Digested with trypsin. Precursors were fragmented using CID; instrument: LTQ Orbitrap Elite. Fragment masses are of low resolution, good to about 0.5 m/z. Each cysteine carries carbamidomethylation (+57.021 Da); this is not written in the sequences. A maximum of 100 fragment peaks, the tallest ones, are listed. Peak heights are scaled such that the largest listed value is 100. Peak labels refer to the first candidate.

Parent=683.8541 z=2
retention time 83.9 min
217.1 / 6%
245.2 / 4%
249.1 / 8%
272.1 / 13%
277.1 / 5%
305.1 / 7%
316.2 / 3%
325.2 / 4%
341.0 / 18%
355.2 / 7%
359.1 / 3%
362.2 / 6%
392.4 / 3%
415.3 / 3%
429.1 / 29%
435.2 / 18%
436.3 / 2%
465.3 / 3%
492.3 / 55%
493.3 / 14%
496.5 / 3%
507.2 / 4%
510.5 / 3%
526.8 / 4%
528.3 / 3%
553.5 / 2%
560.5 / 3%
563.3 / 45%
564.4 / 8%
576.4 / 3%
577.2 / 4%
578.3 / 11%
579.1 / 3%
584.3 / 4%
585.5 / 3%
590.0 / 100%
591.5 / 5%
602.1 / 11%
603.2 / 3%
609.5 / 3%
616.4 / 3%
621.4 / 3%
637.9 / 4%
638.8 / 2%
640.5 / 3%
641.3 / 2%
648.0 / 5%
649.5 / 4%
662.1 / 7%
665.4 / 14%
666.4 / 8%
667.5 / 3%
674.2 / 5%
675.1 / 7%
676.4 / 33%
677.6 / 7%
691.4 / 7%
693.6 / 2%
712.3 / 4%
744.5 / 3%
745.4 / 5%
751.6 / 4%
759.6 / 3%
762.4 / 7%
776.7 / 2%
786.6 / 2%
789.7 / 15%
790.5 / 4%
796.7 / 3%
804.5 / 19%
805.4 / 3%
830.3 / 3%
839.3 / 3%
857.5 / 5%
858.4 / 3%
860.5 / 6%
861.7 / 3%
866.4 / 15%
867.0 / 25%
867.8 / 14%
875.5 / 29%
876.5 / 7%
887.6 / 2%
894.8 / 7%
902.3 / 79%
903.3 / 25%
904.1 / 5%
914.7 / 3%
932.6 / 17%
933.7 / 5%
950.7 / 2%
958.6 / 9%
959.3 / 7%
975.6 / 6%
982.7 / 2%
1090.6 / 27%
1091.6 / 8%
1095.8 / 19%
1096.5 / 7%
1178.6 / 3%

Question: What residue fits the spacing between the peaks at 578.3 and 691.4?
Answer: The separation is 113.1, consistent with leucine or isoleucine (L/I) at residue mass 113.1.

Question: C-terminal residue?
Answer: R, that is, arginine.

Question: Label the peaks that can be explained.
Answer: 272.1 -> y2 +PR, 435.2 -> y3 +Y, 492.3 -> y4 +G, 563.3 -> y5 +A, 676.4 -> y6 +L, 860.5 -> y8 +AL, 975.6 -> y9 +D, 1090.6 -> y10 +D, 392.4 -> b3 +YID, 507.2 -> b4 +D, 578.3 -> b5 +A, 691.4 -> b6 +L, 804.5 -> b7 +L, 875.5 -> b8 +A, 932.6 -> b9 +G, 958.6 -> y9-17, 857.5 -> b8-18, 249.1 -> a2, 436.3 -> y3 M+1, 493.3 -> y4 M+1, 564.4 -> y5 M+1, 579.1 -> b5 M+1, 677.6 -> y6 M+1, 805.4 -> b7 M+1, 858.4 -> b8-18 M+1, 861.7 -> y8 M+1, 876.5 -> b8 M+1, 933.7 -> b9 M+1, 1091.6 -> y10 M+1

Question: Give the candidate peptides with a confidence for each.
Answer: YIDDALLAGYPR
Estimated confidence: high

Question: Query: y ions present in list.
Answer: y2, y3, y4, y5, y6, y8, y9 and y10.

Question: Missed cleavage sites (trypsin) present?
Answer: The peptide contains none.